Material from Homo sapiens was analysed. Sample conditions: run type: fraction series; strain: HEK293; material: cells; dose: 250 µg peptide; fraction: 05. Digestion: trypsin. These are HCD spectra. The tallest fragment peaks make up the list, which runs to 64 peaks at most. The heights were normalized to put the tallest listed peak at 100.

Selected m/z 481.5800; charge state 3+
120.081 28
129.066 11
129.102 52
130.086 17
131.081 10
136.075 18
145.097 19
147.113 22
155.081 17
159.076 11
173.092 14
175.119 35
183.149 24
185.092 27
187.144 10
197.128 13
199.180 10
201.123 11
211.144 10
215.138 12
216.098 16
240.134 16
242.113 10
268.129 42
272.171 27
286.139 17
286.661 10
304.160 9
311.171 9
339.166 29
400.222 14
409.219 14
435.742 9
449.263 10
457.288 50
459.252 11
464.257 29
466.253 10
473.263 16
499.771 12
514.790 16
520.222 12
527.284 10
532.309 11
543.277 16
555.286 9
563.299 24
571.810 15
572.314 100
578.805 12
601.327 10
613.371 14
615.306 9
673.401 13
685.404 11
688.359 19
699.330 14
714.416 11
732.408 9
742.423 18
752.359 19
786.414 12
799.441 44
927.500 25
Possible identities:
1) [+43.0058]-AATASAGAGGIDGKPR 99%
Calculated monoisotopic mass: 1441.7274 Da
Mass error: -6.4 ppm
Share of listed intensity explained: 37%
Bond coverage: 11 of 15
Protein: Mitochondrial 2-oxoglutarate/malate carrier protein (SLC25A11, Q02978)
Position in protein: 2-17
Taxon: Homo sapiens
Precursor neutral mass: 1441.718 Da
Residues the ladder does not order: A1-T3, A4-S5, G13-K14
Assigned peaks:
120.081 28 unknown
129.066 11 unknown
129.102 52 unknown
130.086 17 unknown
131.081 10 unknown
136.075 18 unknown
145.097 19 unknown
147.113 22 unknown
155.081 17 unknown
159.076 11 unknown
173.092 14 unknown
175.119 35 y1
183.149 24 unknown
185.092 27 unknown
187.144 10 unknown
197.128 13 unknown
199.180 10 unknown
201.123 11 unknown
211.144 10 unknown
215.138 12 unknown
216.098 16 int. SAG
240.134 16 unknown
242.113 10 unknown
268.129 42 unknown
272.171 27 y2
286.139 17 int. GID
286.661 10 y5 2+
304.160 9 unknown
311.171 9 unknown
339.166 29 unknown
400.222 14 y8 2+
409.219 14 unknown
435.742 9 y9 2+
449.263 10 unknown
457.288 50 y4
459.252 11 unknown
464.257 29 y10 2+
466.253 10 unknown
473.263 16 unknown
499.771 12 y11 2+
514.790 16 unknown
520.222 12 unknown
527.284 10 unknown
532.309 11 unknown
543.277 16 unknown
555.286 9 y5-NH3
563.299 24 unknown
571.810 15 unknown
572.314 100 y5
578.805 12 y13 2+
601.327 10 unknown
613.371 14 unknown
615.306 9 unknown
673.401 13 unknown
685.404 11 y6
688.359 19 unknown
699.330 14 unknown
714.416 11 unknown
732.408 9 unknown
742.423 18 y7
752.359 19 unknown
786.414 12 unknown
799.441 44 y8
927.500 25 y10